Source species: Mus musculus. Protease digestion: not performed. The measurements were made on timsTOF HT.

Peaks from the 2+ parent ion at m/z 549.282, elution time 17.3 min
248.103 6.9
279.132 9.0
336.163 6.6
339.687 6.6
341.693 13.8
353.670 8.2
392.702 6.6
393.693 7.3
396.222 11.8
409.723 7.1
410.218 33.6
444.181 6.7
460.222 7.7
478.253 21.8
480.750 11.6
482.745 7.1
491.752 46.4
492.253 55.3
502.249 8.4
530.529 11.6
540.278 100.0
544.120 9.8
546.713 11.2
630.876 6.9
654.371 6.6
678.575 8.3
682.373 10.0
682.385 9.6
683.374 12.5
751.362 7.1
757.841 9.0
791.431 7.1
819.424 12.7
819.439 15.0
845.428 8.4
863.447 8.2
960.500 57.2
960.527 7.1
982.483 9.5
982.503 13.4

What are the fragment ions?
279.132 [y2 +YP]; 863.447 [y7]; 960.500 [y8 +P]; 480.750 [y8++]; 478.253 [b4]; 353.670 [b6++ +MP]; 819.424 [b7 +I]; 410.218 [b7++]; 982.483 [b8 +Y]; 491.752 [b8++]; 845.428 [y7-H2O]; 482.745 [b8-H2O++]; 791.431 [a7]; 540.278 [prec-H2O++]; 682.373 [int PSRMPI]; 492.253 [b8++ isotope]

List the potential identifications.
{"HPSRMPIYP": 0.99}